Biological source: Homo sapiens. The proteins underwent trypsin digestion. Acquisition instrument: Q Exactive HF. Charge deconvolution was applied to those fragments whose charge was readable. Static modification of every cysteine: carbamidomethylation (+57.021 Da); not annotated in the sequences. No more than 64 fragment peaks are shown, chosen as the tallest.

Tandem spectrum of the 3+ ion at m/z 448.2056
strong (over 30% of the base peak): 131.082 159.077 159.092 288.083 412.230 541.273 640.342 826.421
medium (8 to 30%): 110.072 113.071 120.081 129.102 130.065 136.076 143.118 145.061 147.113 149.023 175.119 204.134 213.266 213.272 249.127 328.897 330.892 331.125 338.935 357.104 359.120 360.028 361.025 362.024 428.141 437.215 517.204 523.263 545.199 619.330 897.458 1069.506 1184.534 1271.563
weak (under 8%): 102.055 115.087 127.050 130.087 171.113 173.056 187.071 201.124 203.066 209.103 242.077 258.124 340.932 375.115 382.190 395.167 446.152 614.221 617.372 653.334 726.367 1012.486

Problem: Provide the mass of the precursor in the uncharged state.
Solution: With 1.00728 as the proton mass, (m/z − 1.00728) × 3 = 1341.595 Da.

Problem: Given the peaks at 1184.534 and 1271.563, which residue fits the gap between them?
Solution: The observed gap, 87.029, agrees with the residue mass of serine (S), 87.032.

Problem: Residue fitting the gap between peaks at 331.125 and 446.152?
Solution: The gap is 115.027, which matches aspartate (D), residue mass 115.027.

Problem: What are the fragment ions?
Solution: {"y1 +K": 147.113, "y2 +G": 204.134, "y4 +AH": 412.230, "y5 +E": 541.273, "y6 +V": 640.342, "y7 +W": 826.421, "y8 +A": 897.458, "y9 +D": 1012.486, "y10 +G": 1069.506, "y11 +N(deam)": 1184.534, "y12 +S": 1271.563, "b2 +AS": 159.077, "b4 +N(deam)G": 331.125, "b5 +D": 446.152, "y1-18": 129.102, "y1-17": 130.087, "y5-18": 523.263, "b5-18": 428.141, "a2": 131.082, "internal-N(deam)G-28": 145.061, "internal-N(deam)G": 173.056, "internal-DA": 187.071, "internal-SN(deam)": 203.066, "internal-AH": 209.103, "internal-AW": 258.124, "internal-N(deam)GD": 288.083, "internal-N(deam)GDA": 359.120, "internal-SN(deam)GD": 375.115, "internal-EAHG": 395.167, "internal-VEAH": 437.215, "E immonium": 102.055, "H immonium": 110.072, "W immonium": 159.092}

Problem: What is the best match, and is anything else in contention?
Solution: ASN(deam)GDAWVEAHGK, 98%

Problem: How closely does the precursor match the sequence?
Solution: The error is 0.0 ppm, given a calculated m/z of 448.2056.